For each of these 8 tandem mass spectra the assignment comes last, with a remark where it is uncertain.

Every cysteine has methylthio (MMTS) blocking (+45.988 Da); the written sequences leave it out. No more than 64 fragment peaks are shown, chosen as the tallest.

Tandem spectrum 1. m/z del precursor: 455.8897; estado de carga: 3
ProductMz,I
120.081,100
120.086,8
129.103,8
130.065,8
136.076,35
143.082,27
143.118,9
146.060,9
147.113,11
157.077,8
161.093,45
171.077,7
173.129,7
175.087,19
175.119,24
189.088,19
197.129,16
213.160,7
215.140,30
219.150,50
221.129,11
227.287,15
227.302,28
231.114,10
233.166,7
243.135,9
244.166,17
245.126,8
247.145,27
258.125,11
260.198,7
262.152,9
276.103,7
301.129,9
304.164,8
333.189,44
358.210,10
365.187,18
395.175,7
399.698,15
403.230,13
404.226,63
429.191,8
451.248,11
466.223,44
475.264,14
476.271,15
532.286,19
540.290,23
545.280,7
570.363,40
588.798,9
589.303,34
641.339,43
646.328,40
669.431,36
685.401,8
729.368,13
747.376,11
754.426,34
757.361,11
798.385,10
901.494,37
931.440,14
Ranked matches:
  TSSGMFLTHVER via the M+1 peak - strong
Fragment annotation: 175.119 = y1; 304.164 = y2; 403.230 = y3; 540.290 = y4; 641.339 = y5; 754.426 = y6; 901.494 = y7; 451.248 = y7^2+; 545.280 = y9^2+; 588.798 = y10^2+; 189.088 = b2; 171.077 = b2-H2O; 161.093 = a2; 276.103 = internal SGM; 120.081 = imm. F; 589.303 = y10^2+ 13C

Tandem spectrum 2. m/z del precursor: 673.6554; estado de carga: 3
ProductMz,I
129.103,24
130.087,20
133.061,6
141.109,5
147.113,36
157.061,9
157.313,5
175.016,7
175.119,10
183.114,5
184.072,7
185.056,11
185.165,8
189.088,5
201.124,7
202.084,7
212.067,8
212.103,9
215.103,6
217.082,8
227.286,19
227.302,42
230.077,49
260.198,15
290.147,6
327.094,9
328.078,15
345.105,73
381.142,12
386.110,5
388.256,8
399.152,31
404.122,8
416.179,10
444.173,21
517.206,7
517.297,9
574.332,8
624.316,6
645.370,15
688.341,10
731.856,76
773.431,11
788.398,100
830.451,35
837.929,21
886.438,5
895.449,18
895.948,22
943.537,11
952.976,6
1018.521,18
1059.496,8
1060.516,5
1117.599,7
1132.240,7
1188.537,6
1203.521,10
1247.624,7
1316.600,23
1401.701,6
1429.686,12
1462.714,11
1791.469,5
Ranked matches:
  NN[+0.9840]DVISEEVTERDEGALK - weak
  N[+0.9840]NDVISEEVTERDEGALK - weak
The peaks do not settle the modification site.
Fragment annotation, taking the likeliest candidate: 147.113 = y1; 260.198 = y2; 388.256 = y4; 517.297 = y5; 1018.521 = y9; 1117.599 = y10; 688.341 = y12^2+; 1462.714 = y13; 731.856 = y13^2+; 788.398 = y14^2+; 837.929 = y15^2+; 895.449 = y16^2+; 230.077 = b2; 345.105 = b3; 444.173 = b4; 129.103 = y1-H2O; 130.087 = y1-NH3; 886.438 = y16-H2O^2+; 212.067 = b2-H2O; 327.094 = b3-H2O; 328.078 = b3-NH3; 202.084 = a2; 416.179 = a4; 183.114 = internal IS-H2O; 189.088 = internal SE-CO; 201.124 = internal IS; 215.103 = internal DV; 217.082 = internal SE; 895.948 = y16^2+ 13C

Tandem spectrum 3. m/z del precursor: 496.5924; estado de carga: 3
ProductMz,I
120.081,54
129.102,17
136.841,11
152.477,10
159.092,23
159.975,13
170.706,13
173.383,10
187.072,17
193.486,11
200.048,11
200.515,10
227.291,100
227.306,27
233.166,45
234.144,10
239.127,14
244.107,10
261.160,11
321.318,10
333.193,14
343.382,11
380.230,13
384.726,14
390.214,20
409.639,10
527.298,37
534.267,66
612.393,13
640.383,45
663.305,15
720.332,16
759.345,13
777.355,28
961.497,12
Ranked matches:
  FLLH[+15.9949]LAGGEGSGWK - moderate
Fragment annotation: 333.193 = y2; 390.214 = y3; 239.127 = y4^2+; 534.267 = y5; 663.305 = y6; 720.332 = y7; 777.355 = y8; 261.160 = b2; 527.298 = b4; 640.383 = b5; 384.726 = b7^2+; 129.102 = y1-H2O; 759.345 = y8-H2O; 233.166 = a2; 187.072 = internal GE; 244.107 = internal GW; 380.230 = internal LLH[+15.9949]; 120.081 = imm. F; 159.092 = imm. W

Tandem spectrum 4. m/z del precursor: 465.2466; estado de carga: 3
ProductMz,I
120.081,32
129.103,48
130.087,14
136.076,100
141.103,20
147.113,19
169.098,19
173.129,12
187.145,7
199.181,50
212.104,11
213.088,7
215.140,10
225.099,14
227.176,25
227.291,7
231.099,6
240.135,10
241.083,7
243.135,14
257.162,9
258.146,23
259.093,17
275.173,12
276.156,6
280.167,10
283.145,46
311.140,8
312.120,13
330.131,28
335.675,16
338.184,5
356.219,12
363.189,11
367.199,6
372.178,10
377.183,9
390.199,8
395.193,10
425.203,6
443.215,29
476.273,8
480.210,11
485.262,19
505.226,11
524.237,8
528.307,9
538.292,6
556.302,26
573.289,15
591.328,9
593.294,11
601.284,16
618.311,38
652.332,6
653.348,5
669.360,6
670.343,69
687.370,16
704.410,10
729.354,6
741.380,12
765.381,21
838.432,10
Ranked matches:
  IIEEAPAPN[-17.0265]ISEK - moderate
Fragment annotation: 147.113 = y1; 276.156 = y2; 363.189 = y3; 476.273 = y4; 573.289 = y5; 670.343 = y6; 335.675 = y6^2+; 741.380 = y7; 838.432 = y8; 227.176 = b2; 356.219 = b3; 485.262 = b4; 556.302 = b5; 653.348 = b6; 129.103 = y1-H2O; 130.087 = y1-NH3; 258.146 = y2-H2O; 652.332 = y6-H2O; 538.292 = b5-H2O; 199.181 = a2; 528.307 = a5; 240.135 = internal APA; 312.120 = internal EEA-H2O; 330.131 = internal EEA; 372.178 = internal IEE; 395.193 = internal PN[-17.0265]IS; 443.215 = internal IEEA; 524.237 = internal PN[-17.0265]ISE

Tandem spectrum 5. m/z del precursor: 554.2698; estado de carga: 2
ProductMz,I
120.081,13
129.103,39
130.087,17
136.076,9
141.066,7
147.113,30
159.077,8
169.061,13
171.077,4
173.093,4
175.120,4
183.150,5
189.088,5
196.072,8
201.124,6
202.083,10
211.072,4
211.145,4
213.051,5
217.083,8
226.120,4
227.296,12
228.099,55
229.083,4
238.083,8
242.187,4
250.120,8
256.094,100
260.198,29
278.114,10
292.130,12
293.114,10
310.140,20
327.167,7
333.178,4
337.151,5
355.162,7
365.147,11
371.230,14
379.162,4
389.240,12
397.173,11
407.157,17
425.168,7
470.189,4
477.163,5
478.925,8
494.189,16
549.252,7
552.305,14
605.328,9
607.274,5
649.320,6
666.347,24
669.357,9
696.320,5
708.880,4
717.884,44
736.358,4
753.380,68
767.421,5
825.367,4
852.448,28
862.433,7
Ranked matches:
  [+26.0157]-DNVSNYELK - strong
Fragment annotation: 147.113 = y1; 260.198 = y2; 389.240 = y3; 552.305 = y4; 666.347 = y5; 753.380 = y6; 852.448 = y7; 256.094 = b2; 355.162 = b3; 129.103 = y1-H2O; 130.087 = y1-NH3; 242.187 = y2-H2O; 371.230 = y3-H2O; 649.320 = y5-NH3; 736.358 = y6-NH3; 238.083 = b2-H2O; 337.151 = b3-H2O; 425.168 = b4-NH3; 228.099 = a2; 327.167 = a3; 202.083 = internal SN; 250.120 = internal NY-CO; 278.114 = internal NY; 293.114 = internal YE; 365.147 = internal SNY; 407.157 = internal NYE; 494.189 = internal SNYE; 136.076 = imm. Y

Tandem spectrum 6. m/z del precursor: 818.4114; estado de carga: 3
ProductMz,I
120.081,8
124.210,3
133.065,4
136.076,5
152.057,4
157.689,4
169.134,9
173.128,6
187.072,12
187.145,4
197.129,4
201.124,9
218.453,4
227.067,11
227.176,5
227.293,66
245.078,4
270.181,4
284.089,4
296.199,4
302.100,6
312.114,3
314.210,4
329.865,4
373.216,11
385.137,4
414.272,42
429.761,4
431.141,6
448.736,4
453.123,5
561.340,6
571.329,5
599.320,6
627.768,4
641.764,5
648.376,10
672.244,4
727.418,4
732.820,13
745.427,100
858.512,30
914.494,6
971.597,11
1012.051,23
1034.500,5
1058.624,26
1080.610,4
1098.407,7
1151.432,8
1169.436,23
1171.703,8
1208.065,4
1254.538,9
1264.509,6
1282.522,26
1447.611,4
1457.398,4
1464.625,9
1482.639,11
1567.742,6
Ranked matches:
  EDGEPVGYNDALISILPSFPGIK with a sodium ion in place of a proton (+21.982 Da) (unlocalised) - strong
Fragment annotation: 414.272 = y4; 561.340 = y5; 648.376 = y6; 745.427 = y7; 373.216 = y7^2+; 858.512 = y8; 429.761 = y8^2+; 971.597 = y9; 1058.624 = y10; 1171.703 = y11; 1012.051 = y19^2+; 245.078 = b2; 302.100 = b3; 431.141 = b4; 1098.407 = b10; 1169.436 = b11; 1282.522 = b12; 1482.639 = b14; 727.418 = y7-H2O; 227.067 = b2-H2O; 284.089 = b3-H2O; 1151.432 = b11-H2O; 1264.509 = b12-H2O; 1464.625 = b14-H2O; 169.134 = internal PV-CO; 173.128 = internal IS-CO; 187.072 = internal GE; 197.129 = internal PV; 201.124 = internal IS; 227.176 = internal LI; 296.199 = internal LIS-H2O; 314.210 = internal LIS; 599.320 = internal PSFPGI; 120.081 = imm. F; 136.076 = imm. Y

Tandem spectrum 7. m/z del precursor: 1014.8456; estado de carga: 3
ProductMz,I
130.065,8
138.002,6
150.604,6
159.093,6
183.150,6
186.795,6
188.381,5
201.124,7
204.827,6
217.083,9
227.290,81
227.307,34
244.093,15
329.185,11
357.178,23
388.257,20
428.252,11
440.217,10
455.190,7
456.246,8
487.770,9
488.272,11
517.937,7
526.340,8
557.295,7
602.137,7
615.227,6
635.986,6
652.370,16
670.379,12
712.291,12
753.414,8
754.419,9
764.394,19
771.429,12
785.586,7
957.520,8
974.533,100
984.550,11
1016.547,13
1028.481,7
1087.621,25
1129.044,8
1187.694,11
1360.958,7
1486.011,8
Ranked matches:
  ADGLVTLTPNQDQEASSEVLPINFN[+0.9840]GLAK - moderate
  ADGLVTLTPNQDQEASSEVLPIN[+0.9840]FNGLAK - very weak
The peaks do not settle the modification site.
Fragment annotation, taking the likeliest candidate: 388.257 = y4; 764.394 = y7; 974.533 = y9; 487.770 = y9^2+; 1087.621 = y10; 244.093 = b3; 357.178 = b4; 456.246 = b5; 557.295 = b6; 670.379 = b7; 771.429 = b8; 201.124 = y2-NH3; 652.370 = b7-H2O; 753.414 = b8-H2O; 329.185 = a4; 428.252 = a5; 217.083 = internal SE; 455.190 = internal PNQD; 712.291 = internal PNQDQE; 488.272 = y9^2+ 13C

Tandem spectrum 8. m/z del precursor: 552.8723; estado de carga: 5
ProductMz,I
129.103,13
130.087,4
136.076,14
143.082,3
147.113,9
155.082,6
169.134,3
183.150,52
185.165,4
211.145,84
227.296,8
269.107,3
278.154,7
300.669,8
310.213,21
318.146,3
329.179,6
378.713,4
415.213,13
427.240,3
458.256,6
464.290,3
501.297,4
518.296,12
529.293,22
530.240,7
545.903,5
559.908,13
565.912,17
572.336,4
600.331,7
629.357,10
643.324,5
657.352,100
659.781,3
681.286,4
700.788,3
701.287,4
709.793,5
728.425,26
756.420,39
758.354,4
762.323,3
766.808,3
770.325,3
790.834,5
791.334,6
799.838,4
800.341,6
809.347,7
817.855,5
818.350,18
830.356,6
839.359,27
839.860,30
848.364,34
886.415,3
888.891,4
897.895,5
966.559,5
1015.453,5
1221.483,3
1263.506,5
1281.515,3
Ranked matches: none found

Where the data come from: The sample is from Arabidopsis thaliana. The sample: strain: Col-0; material: seedlings, 7-day-old; extract: streptavidin pull-down of biotinylated proteins, on-bead trypsin digest. Proteolysis: trypsin. Recorded with HCD fragmentation (instrument: Orbitrap Exploris 480).